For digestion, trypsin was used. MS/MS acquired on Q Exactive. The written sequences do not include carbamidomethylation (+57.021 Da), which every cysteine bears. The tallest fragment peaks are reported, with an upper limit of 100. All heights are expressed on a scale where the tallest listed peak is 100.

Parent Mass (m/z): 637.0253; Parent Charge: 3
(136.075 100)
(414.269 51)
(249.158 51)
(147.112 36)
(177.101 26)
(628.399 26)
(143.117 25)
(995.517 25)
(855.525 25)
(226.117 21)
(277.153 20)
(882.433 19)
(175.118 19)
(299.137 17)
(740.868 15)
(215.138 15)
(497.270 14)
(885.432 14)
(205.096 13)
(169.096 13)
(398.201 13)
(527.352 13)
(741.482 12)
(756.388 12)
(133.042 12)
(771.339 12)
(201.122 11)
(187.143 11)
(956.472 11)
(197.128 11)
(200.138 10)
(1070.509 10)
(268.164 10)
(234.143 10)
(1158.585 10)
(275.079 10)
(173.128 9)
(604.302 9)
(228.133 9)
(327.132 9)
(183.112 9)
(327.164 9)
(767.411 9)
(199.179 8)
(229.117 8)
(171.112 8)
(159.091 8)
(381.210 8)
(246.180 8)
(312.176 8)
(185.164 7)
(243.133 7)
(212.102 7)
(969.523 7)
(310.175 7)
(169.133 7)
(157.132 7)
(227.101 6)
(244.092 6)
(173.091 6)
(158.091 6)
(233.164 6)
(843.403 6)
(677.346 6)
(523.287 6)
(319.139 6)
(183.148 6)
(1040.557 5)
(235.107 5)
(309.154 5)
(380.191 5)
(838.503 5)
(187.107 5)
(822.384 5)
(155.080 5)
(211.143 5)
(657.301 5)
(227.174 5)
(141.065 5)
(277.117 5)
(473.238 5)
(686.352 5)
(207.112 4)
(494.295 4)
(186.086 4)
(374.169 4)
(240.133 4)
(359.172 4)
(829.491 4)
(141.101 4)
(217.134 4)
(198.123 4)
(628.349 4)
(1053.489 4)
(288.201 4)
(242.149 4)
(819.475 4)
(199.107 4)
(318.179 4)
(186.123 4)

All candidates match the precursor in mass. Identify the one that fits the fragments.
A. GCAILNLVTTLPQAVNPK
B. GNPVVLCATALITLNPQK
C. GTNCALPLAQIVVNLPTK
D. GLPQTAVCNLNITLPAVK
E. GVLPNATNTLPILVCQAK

GLPQTAVCNLNITLPAVK, listed as D. b and y ion matches: 1 for A, 1 for B, 1 for C, 10 for D and 2 for E.

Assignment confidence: 99%
Fragment matches: y1 147.112, y2 246.180, y4 414.269, y5 527.352, y6 628.399, y7 741.482, y8 855.525, b2 171.112, b3 268.164, b5 497.270, y8-NH3 838.503, a2 143.117, int. PQT-H2O 309.154, int. PQT 327.164, int. PQTA 398.201, int. PQTAVC 657.301, imm(C(cam)) 133.042
Apparently also in the isolation window: GFNAEFDLFSK (2+), giving b2 205.096, y2 234.143, b3 319.139, y3 381.210, y4 494.295, y6 756.388, y7 885.432, y8 956.472, y9 1070.509